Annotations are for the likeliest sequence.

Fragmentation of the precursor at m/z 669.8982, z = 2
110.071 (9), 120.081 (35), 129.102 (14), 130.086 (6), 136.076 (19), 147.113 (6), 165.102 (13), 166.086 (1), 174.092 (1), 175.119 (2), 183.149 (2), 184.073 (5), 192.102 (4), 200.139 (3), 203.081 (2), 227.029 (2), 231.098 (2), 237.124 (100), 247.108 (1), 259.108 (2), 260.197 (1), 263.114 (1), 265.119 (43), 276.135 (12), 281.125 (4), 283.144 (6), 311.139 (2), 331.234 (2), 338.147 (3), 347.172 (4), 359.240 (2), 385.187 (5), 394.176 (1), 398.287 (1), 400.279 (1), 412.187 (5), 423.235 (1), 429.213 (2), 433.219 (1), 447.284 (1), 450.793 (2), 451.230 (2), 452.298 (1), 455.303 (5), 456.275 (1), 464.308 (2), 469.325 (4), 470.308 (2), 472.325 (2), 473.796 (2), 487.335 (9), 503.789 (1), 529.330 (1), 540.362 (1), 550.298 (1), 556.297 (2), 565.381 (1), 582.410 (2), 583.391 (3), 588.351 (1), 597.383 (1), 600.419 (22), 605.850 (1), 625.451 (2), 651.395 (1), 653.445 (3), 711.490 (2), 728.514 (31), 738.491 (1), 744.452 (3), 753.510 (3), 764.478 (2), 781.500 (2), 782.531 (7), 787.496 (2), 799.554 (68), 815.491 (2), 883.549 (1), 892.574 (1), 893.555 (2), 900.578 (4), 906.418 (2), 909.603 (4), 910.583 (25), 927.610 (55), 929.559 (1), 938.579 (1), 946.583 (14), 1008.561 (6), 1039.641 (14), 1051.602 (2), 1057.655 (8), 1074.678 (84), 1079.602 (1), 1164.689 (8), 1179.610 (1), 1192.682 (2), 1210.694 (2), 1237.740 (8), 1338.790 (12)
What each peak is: a2 = 237.12; y9 = 1074.68; y7 = 799.55; y8 = 927.61; b2 = 265.12; immonium F = 120.08; y6 = 728.51; y8-NH3 = 910.58; y5 = 600.42; immonium Y = 136.08; y1-H2O = 129.10; FQ internal = 276.14; precursor = 1338.79; y4 = 487.34; y9-NH3 = 1057.66; a10 = 1164.69; y10 = 1237.74; y7-NH3 = 782.53; y1-NH3 = 130.09; b8 = 1008.56; y1 = 147.11; YF-CO internal = 283.14; b3 = 412.19; y4-H2O = 469.33; FQA internal = 347.17; y5-NH3 = 583.39; AK internal = 200.14; YF internal = 311.14; y6-NH3 = 711.49; a9 = 1051.60; b10 = 1192.68; y3 = 331.23; y8(2+) = 464.31; y4-NH3 = 470.31; b3-H2O = 394.18; y9-NH3(2+) = 529.33; b9 = 1079.60; KIR internal = 398.29; y7(2+) = 400.28; y2 = 260.20; b2-H2O = 247.11
Top candidate: TYFQAKIRALK
Posterior probability: 0.99
Modifications: none | Elemental formula: C63H103N17O15 | Precursor mass error: -0.1 ppm | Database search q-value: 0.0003 | From protein: Sulfhydryl oxidase 1 (QSOX1, O00391) | Protein positions: 729-739 | Organism: Homo sapiens | Measured neutral mass: 1337.782 Da | Order taken from the database: none

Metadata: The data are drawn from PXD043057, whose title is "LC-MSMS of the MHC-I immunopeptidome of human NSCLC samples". This sample is of Homo sapiens origin. Sample conditions: material: lung tumor tissue; clinical group: non-small cell lung carcinoma; extract: MHC class I immunoprecipitation (W6/32), eluted peptides. The experiment did not involve protease digestion of the sample. Acquired on orbitrap.